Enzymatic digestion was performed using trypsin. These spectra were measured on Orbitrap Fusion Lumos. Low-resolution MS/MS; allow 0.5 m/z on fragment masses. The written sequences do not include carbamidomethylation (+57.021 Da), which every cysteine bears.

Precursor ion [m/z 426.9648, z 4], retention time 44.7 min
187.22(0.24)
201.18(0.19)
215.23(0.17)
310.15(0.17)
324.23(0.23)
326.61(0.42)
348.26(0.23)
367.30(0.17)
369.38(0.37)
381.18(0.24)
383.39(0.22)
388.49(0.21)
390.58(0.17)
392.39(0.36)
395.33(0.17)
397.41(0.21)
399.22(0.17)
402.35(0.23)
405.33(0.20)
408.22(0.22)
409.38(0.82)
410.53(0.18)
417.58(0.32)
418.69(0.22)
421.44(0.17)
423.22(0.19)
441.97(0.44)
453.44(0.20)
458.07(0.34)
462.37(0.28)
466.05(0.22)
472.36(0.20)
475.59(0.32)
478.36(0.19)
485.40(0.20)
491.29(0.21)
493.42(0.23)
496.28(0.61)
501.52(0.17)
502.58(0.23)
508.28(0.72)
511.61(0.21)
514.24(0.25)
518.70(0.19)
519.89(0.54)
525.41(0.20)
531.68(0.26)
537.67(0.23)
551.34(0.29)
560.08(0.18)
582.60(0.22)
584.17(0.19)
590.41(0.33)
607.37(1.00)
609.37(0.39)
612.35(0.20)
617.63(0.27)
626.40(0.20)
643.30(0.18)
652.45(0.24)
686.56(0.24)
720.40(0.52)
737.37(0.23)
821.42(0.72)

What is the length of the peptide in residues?
Peptide length = 15 residues.

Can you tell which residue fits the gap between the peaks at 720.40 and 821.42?
Difference 101.02, in line with threonine (T) (residue mass 101.05).

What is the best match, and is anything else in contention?
FDAHGDIKTIVCNSK
Confidence: 99%

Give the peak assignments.
m/z 348.26: y3
m/z 458.07: y12+++
m/z 475.59: y8++
m/z 493.42: b9++
m/z 508.28: y4
m/z 607.37: y5
m/z 643.30: b6
m/z 686.56: y12++
m/z 720.40: y6
m/z 821.42: y7

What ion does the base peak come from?
m/z: 607.37 | Ion: y5 | Description: the last 5 residues (VCNSK), charge 1+